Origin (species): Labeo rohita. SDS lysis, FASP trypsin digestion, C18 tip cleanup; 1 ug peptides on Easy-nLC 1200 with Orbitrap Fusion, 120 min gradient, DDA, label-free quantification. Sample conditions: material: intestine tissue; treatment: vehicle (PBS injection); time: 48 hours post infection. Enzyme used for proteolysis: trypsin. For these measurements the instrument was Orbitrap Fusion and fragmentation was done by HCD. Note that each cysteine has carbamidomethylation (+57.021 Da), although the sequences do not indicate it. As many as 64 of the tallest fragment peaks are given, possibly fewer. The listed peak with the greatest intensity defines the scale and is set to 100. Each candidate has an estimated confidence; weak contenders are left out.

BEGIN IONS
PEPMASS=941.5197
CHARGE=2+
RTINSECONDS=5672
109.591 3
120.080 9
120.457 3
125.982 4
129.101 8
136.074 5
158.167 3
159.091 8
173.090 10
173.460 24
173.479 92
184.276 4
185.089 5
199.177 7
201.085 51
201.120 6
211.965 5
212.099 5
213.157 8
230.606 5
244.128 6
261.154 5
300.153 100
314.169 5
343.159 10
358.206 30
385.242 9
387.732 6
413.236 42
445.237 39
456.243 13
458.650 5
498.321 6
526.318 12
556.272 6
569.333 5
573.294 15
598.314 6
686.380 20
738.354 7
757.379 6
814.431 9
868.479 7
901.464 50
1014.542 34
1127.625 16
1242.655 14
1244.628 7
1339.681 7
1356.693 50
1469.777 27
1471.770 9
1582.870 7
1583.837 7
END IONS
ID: AEVLINDLLSQIQSPNK [high, 99%]
Modified residues: none | Molecular formula: C82H140N22O28 | Matched intensity: 74% | Bond coverage: 14 of 16 | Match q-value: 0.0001 | Neutral mass: 1881.025 Da
Fragment ions:
300.153  b3+
201.085  b2+
1356.693  y12+
901.464  y8+
413.236  b4+
445.237  y4+
1014.542  y9+
358.206  y3+
1469.777  y13+
686.380  y6+
1127.625  y10+
573.294  y5+
1242.655  y11+
456.243  int LIND
526.318  b5+
343.159  int IND
173.090  a2+
814.431  y7+
385.242  a4+
129.101  y1-H2O+
213.157  int VL
1582.870  y14+
738.354  b7-NH3+
1339.681  y12-NH3+
868.479  b8+
244.128  y2-NH3+
556.272  y5-NH3+
498.321  a5+
201.120  int LS
261.154  y2+
185.089  int SP
212.099  int PN